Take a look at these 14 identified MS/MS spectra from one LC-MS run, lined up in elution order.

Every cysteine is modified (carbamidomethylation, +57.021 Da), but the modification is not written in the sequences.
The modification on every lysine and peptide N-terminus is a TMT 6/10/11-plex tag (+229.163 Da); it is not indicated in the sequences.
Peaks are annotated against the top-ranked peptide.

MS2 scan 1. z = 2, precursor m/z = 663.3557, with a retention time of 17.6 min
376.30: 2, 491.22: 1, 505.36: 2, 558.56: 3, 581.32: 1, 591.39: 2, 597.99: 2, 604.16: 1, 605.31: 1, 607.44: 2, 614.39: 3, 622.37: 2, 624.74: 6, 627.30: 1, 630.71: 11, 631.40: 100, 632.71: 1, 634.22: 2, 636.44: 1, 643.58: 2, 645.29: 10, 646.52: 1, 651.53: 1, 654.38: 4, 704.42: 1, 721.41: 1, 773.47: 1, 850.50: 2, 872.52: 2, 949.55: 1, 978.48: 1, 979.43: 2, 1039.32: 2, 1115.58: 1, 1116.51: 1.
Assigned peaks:
654.38  precursor-H2O^2+
Ranked matches:
* M[+15.9949]VSEEEK (85%)
* anything else (15%)
Calculated monoisotopic mass: 1324.6950 Da; Intensity explained: 2%; Measured neutral mass: 1324.697 Da

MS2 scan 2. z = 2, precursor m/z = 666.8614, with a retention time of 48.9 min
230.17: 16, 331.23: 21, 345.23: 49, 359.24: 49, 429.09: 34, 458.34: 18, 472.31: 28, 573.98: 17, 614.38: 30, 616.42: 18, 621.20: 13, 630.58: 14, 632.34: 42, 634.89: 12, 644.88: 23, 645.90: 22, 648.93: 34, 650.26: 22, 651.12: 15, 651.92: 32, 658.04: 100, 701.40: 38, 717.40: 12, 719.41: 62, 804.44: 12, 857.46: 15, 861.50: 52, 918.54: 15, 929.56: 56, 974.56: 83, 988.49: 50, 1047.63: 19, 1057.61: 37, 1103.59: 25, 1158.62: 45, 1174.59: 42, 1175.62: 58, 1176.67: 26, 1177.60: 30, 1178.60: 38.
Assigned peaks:
331.23  a(1)
359.24  b(1)
472.31  b(2)
614.38  y(5) or b(3)-H2O
632.34  b(3)
658.04  precursor-H2O^2+
701.40  y(6)
719.41  b(4)
861.50  y(7)
929.56  b(6)
974.56  y(8)
1057.61  b(7)
1158.62  b(8)
Ranked matches:
* ELCSPLQTR (99%)
Calculated monoisotopic mass: 1331.7070 Da; Intensity explained: 49%; Measured neutral mass: 1331.708 Da

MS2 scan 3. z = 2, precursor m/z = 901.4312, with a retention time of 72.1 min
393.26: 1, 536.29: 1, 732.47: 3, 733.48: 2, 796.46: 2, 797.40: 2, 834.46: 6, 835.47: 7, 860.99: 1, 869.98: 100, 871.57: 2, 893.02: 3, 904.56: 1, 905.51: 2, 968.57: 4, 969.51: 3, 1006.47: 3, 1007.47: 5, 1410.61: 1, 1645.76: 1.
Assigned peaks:
393.26  b(1)
536.29  y(2)
796.46  y(4)
834.46  b(4)
968.57  y(6)
1006.47  b(6)
Ranked matches:
* YYYDGDM[+15.9949]ICK (90%)
Calculated monoisotopic mass: 1800.8468 Da; Intensity explained: 11%; Measured neutral mass: 1800.848 Da

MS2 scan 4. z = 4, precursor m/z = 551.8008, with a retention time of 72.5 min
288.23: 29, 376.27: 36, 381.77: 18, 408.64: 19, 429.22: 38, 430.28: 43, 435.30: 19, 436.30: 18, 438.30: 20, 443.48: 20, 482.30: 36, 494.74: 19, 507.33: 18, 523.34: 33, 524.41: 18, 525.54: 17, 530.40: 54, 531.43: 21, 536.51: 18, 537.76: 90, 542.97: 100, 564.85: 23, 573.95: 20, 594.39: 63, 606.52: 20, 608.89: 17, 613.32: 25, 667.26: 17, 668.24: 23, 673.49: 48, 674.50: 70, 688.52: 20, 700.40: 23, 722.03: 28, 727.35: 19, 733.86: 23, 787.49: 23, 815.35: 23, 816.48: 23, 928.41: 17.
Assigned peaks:
381.77  b(5)^2+
429.22  a(2)
482.30  y(4)
494.74  b(7)^2+
537.76  y(15)^3+
594.39  b(3)
608.89  y(11)^2+
613.32  y(5)
673.49  b(4)-H2O
688.52  b(11)^2+
700.40  y(6)
722.03  y(13)^2+
787.49  b(13)-H2O^2+
Ranked matches:
* LNHPALLASTQESMGLHR (99%)
Calculated monoisotopic mass: 2203.1735 Da; Intensity explained: 37%; Measured neutral mass: 2203.174 Da

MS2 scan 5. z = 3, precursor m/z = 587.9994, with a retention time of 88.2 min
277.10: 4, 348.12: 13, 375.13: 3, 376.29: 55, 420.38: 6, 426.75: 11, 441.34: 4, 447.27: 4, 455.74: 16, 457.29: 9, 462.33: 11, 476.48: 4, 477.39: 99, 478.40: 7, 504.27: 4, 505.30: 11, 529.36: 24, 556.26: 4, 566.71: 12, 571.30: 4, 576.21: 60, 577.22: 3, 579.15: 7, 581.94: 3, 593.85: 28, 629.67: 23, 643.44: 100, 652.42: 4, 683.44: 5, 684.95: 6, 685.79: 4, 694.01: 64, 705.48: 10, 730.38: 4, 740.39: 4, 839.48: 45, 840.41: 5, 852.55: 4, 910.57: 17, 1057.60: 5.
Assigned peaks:
376.29  y(1)
420.38  b(6)^2+
426.75  y(5)^2+
455.74  b(7)^2+
457.29  b(2)
462.33  y(6)^2+
477.39  y(2)
478.40  y(2) isotope
529.36  b(8)^2+
593.85  b(9)^2+
643.44  b(10)^2+
683.44  b(4)
684.95  b(11)-H2O^2+
694.01  b(11)^2+
705.48  y(4)
740.39  b(5)
839.48  b(6)
840.41  b(6) isotope
852.55  y(5)
910.57  b(7)
1057.60  b(8)
Ranked matches:
* NLPEGVAM[+15.9949]EVTK (99%)
Calculated monoisotopic mass: 1760.9748 Da; Intensity explained: 75%; Measured neutral mass: 1760.976 Da

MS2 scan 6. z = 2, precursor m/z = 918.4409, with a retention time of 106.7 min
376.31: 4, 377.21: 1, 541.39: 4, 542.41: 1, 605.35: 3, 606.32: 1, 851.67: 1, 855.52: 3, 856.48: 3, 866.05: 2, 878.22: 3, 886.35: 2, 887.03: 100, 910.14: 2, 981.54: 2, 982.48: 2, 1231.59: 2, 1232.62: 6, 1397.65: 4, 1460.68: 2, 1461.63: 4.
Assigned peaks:
376.31  y(1)
605.35  b(3)
606.32  b(3) isotope
855.52  y(5)
981.54  b(6)
1231.59  y(8)
1460.68  b(10)
Ranked matches:
* M[+15.9949]LDNFDCFGDK (90%)
Calculated monoisotopic mass: 1834.8636 Da; Intensity explained: 11%; Measured neutral mass: 1834.867 Da

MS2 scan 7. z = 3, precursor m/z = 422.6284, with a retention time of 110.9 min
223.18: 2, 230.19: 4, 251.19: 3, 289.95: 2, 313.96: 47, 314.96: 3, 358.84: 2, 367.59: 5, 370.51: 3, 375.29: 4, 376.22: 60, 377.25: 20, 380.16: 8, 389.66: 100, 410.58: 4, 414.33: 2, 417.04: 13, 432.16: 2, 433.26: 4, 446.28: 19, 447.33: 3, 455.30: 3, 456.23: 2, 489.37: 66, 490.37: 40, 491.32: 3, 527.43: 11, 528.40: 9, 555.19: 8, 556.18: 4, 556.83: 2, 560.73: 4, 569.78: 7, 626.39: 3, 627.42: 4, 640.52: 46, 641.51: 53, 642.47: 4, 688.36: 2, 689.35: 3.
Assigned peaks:
313.96  y(3)^2+
370.51  y(4)^2+
376.22  y(1)
377.25  y(1) isotope
389.66  b(5)^2+
414.33  b(2)
417.04  precursor-H2O^3+
446.28  b(6)^2+
489.37  y(2)
527.43  b(3)
626.39  y(3)
640.52  b(4)
Ranked matches:
* ALLIHLK (95%)
Calculated monoisotopic mass: 1264.8637 Da; Intensity explained: 67%; Measured neutral mass: 1264.863 Da

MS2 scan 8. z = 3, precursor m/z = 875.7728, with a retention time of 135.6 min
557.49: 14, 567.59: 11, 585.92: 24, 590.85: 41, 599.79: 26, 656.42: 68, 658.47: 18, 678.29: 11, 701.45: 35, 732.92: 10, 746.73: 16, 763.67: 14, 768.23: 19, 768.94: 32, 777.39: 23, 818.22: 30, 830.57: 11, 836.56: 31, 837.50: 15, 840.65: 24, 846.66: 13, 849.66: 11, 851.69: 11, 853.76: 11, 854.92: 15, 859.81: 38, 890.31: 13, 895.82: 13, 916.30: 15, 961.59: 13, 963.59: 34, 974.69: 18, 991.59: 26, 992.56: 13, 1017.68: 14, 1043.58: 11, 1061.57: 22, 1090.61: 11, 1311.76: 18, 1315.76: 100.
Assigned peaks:
678.29  y(5)
732.92  b(11)^2+
777.39  y(6)
818.22  b(13)^2+
836.56  b(5)
837.50  b(5) isotope
890.31  y(7)
895.82  y(16)^2+
974.69  b(16)^2+
991.59  y(8)
992.56  y(8) isotope
1090.61  y(9)
Ranked matches:
* VQELHPESGEEAVTLVEDMQR (99%)
Calculated monoisotopic mass: 2624.2955 Da; Intensity explained: 24%; Measured neutral mass: 2624.297 Da

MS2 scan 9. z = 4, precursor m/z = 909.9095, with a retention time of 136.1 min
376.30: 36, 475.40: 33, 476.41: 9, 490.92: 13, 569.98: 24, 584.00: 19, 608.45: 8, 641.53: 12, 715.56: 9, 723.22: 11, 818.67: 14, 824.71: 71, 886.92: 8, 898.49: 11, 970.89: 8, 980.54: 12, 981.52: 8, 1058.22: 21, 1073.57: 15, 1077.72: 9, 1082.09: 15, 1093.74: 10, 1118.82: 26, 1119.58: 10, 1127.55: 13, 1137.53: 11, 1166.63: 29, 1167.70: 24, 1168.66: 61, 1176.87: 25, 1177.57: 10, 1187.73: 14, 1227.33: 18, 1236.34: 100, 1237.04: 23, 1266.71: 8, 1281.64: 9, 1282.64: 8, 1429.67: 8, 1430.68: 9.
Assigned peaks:
490.92  b(6)^2+
584.00  b(7)^2+
608.45  b(3)
824.71  y(22)^3+
970.89  b(15)^2+
980.54  b(6)
981.52  b(6) isotope
1058.22  y(18)^2+
1093.74  y(19)^2+
1166.63  b(7)
1167.70  b(7) isotope
1187.73  y(21)^2+
1236.34  y(22)^2+
Ranked matches:
* HQLWEGWPTSATDDSM[+15.9949]CLAESGLSYPCHR (90%)
Calculated monoisotopic mass: 3635.6071 Da; Intensity explained: 43%; Measured neutral mass: 3635.609 Da

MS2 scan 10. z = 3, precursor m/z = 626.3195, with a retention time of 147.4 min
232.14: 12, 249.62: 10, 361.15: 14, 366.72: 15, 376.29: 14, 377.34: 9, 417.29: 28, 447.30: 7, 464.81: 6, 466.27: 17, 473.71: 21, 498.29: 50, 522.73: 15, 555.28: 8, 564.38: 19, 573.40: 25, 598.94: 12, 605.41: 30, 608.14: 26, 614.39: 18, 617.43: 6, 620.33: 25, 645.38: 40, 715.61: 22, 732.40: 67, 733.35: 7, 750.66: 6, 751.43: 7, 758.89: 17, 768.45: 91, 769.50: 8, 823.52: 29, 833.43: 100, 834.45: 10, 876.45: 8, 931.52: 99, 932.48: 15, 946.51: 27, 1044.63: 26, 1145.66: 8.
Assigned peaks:
232.14  y(2)
249.62  y(4)^2+
361.15  y(3)
366.72  y(6)^2+
417.29  y(7)^2+
464.81  y(8)-H2O^2+
466.27  b(5)^2+
473.71  y(8)^2+
498.29  y(4)
522.73  b(6)^2+
555.28  y(9)^2+
564.38  b(7)-H2O^2+
573.40  b(7)^2+
605.41  b(3)
608.14  b(8)-H2O^2+
620.33  precursor-H2O^3+
645.38  y(5)
732.40  y(6)
733.35  y(6) isotope
758.89  b(10)^2+
768.45  b(4)
769.50  b(4) isotope
823.52  b(11)^2+
833.43  y(7)
834.45  y(7) isotope
931.52  b(5)
932.48  b(5) isotope
946.51  y(8)
1044.63  b(6)
1145.66  b(7)
Ranked matches:
* FVEYYLTSFHEGR (99%)
Calculated monoisotopic mass: 1875.9358 Da; Intensity explained: 89%; Measured neutral mass: 1875.937 Da

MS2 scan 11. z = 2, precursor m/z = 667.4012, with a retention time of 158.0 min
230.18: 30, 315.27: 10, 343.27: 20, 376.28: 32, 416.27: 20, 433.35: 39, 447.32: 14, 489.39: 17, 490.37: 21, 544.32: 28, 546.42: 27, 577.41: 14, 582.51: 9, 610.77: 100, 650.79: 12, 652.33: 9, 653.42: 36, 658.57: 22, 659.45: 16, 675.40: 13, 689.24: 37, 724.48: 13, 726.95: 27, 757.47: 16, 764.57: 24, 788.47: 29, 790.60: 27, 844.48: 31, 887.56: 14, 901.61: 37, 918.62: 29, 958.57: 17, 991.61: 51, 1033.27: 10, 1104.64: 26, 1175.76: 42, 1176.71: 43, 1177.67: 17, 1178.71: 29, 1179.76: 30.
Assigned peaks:
315.27  a(1)
343.27  b(1)
376.28  y(1)
447.32  y(2)
490.37  b(2)
577.41  b(3)
658.57  precursor-H2O^2+
724.48  b(4)
757.47  y(4)
844.48  y(5)
887.56  b(5)
958.57  b(6)
991.61  y(6)
Ranked matches:
* LFSFYAK (99%)
Calculated monoisotopic mass: 1332.7848 Da; Intensity explained: 26%; Measured neutral mass: 1332.788 Da

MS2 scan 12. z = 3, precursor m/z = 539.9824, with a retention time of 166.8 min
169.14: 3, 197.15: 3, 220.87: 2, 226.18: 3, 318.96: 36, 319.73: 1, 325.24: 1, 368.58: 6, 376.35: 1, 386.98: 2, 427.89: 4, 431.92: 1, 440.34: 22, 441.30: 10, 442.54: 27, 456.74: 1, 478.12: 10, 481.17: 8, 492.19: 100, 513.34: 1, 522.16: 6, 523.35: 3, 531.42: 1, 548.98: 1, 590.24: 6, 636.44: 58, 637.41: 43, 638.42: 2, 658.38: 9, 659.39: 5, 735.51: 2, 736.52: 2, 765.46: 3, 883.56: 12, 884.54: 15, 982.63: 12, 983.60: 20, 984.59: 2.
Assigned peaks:
318.96  y(6)^2+
368.58  y(7)^2+
440.34  y(4)
442.54  b(5)^2+
481.17  y(9)^2+
492.19  b(6)^2+
636.44  y(6)
658.38  b(3)
735.51  y(7)
883.56  b(5)
982.63  b(6)
Ranked matches:
* WELPQVPVPAPR (90%)
Calculated monoisotopic mass: 1616.9242 Da; Intensity explained: 65%; Measured neutral mass: 1616.925 Da

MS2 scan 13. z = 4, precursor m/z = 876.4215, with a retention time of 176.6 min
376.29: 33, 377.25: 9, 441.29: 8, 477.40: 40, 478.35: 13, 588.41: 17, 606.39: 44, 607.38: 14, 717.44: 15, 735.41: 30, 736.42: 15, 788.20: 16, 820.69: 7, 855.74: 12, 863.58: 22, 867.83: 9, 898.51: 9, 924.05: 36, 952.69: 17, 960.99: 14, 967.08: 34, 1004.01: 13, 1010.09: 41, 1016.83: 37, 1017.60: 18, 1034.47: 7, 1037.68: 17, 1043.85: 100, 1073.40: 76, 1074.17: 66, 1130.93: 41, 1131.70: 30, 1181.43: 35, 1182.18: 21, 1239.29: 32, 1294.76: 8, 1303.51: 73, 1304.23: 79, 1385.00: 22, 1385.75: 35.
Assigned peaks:
376.29  y(1)
377.25  y(1) isotope
477.40  y(2)
478.35  y(2) isotope
588.41  y(3)-H2O
606.39  y(3)
607.38  y(3) isotope
717.44  y(4)-H2O
735.41  y(4)
736.42  y(4) isotope
898.51  y(5)
1016.83  b(14)^2+
1073.40  b(15)^2+
1130.93  b(16)^2+
1181.43  b(17)^2+
1303.51  b(19)^2+
1385.00  b(20)^2+
Ranked matches:
* LMQQLQDLEECREELDTDEYEETK (90%)
Calculated monoisotopic mass: 3501.6533 Da; Intensity explained: 45%; Measured neutral mass: 3501.657 Da

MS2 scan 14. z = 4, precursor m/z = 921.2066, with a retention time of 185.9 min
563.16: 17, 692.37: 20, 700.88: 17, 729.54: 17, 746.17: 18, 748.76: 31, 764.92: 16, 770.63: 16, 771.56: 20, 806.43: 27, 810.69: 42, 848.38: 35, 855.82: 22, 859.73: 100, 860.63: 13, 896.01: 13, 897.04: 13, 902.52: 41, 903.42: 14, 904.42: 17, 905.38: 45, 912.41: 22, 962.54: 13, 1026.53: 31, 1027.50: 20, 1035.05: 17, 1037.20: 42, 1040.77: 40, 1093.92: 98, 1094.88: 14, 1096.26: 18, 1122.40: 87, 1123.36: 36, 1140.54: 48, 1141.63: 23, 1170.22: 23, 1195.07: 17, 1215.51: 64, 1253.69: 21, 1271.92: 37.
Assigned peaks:
692.37  y(6)
770.63  b(6)
806.43  y(7)
859.73  b(15)^2+
1026.53  y(9)
1027.50  y(9) isotope
1037.20  b(18)^2+
1093.92  b(19)^2+
1122.40  b(20)^2+
1140.54  y(10)
1141.63  y(10) isotope
1215.51  b(21)^2+
1253.69  y(11) or y(22)^2+
1271.92  b(22)^2+
Ranked matches:
* GSLVALGFSDGQEARPEEIGWLNGYNETTGER (90%)
Calculated monoisotopic mass: 3680.7910 Da; Intensity explained: 52%; Measured neutral mass: 3680.797 Da

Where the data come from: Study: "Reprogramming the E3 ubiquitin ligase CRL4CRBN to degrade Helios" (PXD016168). Taxonomy: Homo sapiens. Sample conditions: run type: fraction series; strain: Jurkat; material: cells; health: T-cell acute lymphoblastic leukemia cell line; time: 4 hours; tmt channels: vehicle (DMSO) x3, ALV1 1 µM, ALV2 1 µM; fraction: 8. Digestion was done with trypsin. The mass spectrometer used was Orbitrap Fusion Lumos, with CID as the fragmentation method. Low-resolution MS/MS; allow 0.5 m/z on fragment masses.